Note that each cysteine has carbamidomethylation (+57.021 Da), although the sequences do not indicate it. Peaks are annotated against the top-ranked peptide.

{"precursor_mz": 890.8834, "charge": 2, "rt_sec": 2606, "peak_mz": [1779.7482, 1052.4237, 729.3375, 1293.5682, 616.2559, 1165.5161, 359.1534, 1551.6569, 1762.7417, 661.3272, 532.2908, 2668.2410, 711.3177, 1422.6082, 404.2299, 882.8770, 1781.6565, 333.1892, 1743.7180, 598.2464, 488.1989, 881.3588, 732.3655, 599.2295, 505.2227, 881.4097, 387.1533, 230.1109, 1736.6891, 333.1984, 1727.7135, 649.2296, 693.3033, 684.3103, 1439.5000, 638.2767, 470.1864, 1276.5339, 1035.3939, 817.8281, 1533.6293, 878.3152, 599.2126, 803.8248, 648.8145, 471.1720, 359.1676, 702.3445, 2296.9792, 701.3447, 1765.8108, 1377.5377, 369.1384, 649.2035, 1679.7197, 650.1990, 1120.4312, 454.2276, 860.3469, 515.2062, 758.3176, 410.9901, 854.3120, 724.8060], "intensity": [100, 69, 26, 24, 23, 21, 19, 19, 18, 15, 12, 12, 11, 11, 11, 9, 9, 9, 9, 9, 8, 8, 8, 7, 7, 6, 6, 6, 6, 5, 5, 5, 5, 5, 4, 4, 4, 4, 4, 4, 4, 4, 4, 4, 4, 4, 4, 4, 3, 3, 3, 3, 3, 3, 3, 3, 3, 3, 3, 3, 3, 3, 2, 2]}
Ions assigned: {"333.1892": "y2 +WK", "404.2299": "y3 +A", "532.2908": "y4 +Q", "661.3272": "y5 +E", "732.3655": "y6 +A", "1052.4237": "y8 +CC", "1165.5161": "y9 +I", "1293.5682": "y10 +Q", "1422.6082": "y11 +E", "1551.6569": "y12 +E", "1679.7197": "y13 +Q", "230.1109": "b2 +TQ", "359.1534": "b3 +E", "488.1989": "b4 +E", "616.2559": "b5 +Q", "729.3375": "b6 +I", "1120.4312": "b9 +CCA", "1377.5377": "b11 +EQ", "1035.3939": "y8-NH3", "1276.5339": "y10-NH3", "638.2767": "y10-H2O^2+", "1533.6293": "y12-H2O", "470.1864": "b4-H2O", "471.1720": "b4-NH3", "598.2464": "b5-H2O", "599.2295": "b5-NH3", "711.3177": "b6-H2O", "701.3447": "a6", "369.1384": "int QEE-H2O", "387.1533": "int QEE", "515.2062": "int QEEQ"}
Rank 1: TQEEQICCAEQAWK, near certain
Intensity explained: 57% | Bonds covered: 11 of 13 | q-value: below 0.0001 | Precursor neutral mass: 1779.752 Da | Order not fixed by the main ion series: W13-K14

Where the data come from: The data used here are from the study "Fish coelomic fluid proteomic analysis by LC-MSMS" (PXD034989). Protein cleavage by trypsin. Data acquired on timsTOF Pro.